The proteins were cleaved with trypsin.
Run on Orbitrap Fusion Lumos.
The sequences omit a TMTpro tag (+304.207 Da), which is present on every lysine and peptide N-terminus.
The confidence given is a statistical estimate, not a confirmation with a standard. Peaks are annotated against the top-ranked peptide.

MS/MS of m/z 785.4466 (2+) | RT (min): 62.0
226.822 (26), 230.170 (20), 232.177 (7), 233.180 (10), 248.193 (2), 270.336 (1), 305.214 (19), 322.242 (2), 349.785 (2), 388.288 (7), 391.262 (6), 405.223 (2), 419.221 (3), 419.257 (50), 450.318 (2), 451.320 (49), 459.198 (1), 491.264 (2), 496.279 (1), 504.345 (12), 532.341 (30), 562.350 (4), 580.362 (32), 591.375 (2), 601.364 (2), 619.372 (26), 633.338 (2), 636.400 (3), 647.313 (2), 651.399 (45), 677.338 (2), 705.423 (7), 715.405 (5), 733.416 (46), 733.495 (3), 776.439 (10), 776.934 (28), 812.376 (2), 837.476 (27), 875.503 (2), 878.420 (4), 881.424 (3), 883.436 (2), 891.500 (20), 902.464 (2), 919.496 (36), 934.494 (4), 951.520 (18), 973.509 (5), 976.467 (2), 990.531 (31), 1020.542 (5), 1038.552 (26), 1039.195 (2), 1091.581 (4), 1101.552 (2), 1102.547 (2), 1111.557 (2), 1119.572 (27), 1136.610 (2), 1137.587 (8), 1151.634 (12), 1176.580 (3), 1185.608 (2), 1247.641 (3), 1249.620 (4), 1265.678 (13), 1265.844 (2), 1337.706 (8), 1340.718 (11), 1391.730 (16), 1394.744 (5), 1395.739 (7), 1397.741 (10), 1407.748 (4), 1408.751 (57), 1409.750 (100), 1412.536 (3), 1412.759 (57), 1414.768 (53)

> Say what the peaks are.
305.214: cleaved tag, 391.262: a(1), 419.257: b(1), 451.320: y(1), 459.198: int SNWA, 504.345: a(2), 532.341: b(2), 562.350: y(2)-H2O, 580.362: y(2), 591.375: a(3), 601.364: b(3)-H2O, 619.372: b(3), 651.399: y(3), 705.423: a(4), 715.405: b(4)-H2O, 733.416: b(4), 776.439: p-H2O(2+), 776.934: p-NH3(2+), 837.476: y(4), 891.500: a(5), 902.464: b(5)-NH3, 919.496: b(5), 934.494: y(5)-NH3, 951.520: y(5), 973.509: b(6)-NH3, 990.531: b(6), 1020.542: y(6)-H2O, 1038.552: y(6), 1091.581: a(7), 1102.547: b(7)-NH3, 1119.572: b(7), 1151.634: y(7)

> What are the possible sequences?
NLSNWAEK
ID confidence: 0.99

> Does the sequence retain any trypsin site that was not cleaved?
Count: 0.